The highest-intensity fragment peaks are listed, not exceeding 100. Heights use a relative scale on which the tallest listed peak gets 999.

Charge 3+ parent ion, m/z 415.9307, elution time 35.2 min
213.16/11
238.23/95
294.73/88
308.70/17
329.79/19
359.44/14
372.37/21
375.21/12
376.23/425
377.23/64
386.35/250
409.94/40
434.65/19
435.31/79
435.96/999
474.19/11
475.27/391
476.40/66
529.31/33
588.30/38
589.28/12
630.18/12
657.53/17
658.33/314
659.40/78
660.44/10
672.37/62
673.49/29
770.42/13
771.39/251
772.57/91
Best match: [TMT6plex]-EGLEIVK[TMT6plex] (prob. 0.50); alternatively [TMT6plex]-GLEELVK[TMT6plex] (prob. 0.45)
Neutral mass: 1244.770 Da
Ion assignments (top candidate):
- y2²⁺, 238.23
- y3²⁺, 294.73
- y1, 376.23
- b5²⁺, 386.35
- precursor-H2O³⁺, 409.94
- y6-H2O²⁺, 435.31
- b6²⁺, 435.96
- y2, 475.27
- y2 iso1, 476.40
- b3, 529.31
- y3, 588.30
- y3 iso1, 589.28
- b4, 658.33
- b4 iso1, 659.40
- b5, 771.39
- b5 iso1, 772.57

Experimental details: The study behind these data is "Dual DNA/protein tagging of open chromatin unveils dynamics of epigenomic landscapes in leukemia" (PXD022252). organism=Homo sapiens. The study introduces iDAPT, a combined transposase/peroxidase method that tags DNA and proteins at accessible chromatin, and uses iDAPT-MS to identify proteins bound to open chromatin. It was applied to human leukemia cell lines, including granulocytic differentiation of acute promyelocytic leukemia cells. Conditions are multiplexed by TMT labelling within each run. Recorded for this sample: material: nuclear lysate; extract: streptavidin enrichment of biotin-tagged chromatin proteins. For digestion, trypsin was used. The mass spectrometer used was LTQ Orbitrap, with CID as the fragmentation method. MS2 resolution: low (0.5 m/z tolerance).